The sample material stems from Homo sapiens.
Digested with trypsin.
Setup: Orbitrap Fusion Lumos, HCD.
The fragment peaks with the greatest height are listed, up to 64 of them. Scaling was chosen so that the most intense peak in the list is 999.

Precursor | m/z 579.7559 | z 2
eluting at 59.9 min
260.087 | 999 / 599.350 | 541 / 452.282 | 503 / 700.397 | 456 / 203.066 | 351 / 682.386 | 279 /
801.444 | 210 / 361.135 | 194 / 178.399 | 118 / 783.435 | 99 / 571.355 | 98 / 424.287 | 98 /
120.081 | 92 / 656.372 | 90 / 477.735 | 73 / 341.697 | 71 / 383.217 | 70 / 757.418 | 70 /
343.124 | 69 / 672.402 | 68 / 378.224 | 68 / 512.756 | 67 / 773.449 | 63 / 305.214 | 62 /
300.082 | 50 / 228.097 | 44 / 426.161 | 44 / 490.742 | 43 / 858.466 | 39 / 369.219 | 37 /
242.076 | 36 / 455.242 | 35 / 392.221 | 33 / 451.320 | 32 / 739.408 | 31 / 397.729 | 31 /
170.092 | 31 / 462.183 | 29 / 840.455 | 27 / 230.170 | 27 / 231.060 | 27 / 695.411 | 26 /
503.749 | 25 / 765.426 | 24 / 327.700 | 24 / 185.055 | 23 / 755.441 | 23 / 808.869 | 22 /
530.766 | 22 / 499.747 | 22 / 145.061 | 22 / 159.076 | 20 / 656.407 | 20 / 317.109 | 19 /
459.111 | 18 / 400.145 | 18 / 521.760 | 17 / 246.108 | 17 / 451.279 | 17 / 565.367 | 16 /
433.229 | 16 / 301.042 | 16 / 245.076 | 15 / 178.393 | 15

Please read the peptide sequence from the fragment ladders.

The neutral mass is 1157.497 Da for the 2+ precursor at m/z 579.7559.

b series (read from the N-terminus; start 1.007, a proton):
b1 452.282: +451.275 = F with the terminal +304.21
b2 599.350: +147.068 = F
b3 700.397: +101.047 = T
b4 801.444: +101.047 = T
b5 858.466: +57.022 = G
How far from the last b ion to MH+ minus water? 282.03 = a gap, left open

Result: (+304.21)-FFTTG[282.03 Da], incomplete where a mass is shown.

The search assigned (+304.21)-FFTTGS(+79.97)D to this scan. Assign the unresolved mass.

S(+79.97)D accounts for the 282.03 gap (calc. 282.025).
Peptide mass: 1157.497 Da (calculated).

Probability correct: 0.95
Fragment matches: 260.087 [y3-H3PO4] | 599.350 [b2] | 452.282 [b1] | 700.397 [b3] | 203.066 [y2-H3PO4] | 682.386 [b3-H2O] | 801.444 [b4] | 361.135 [y4-H3PO4] | 783.435 [b4-H2O] | 571.355 [a2] | 424.287 [a1] | 120.081 [immonium F] | 672.402 [a3] | 773.449 [a4] | 305.214 [tag ion] | 858.466 [b5] | 462.183 [y5-H3PO4] | 840.455 [b5-H2O] | 530.766 [precursor-H3PO4 2+] | 159.076 [internal TG] | 459.111 [y4] | 301.042 [y2]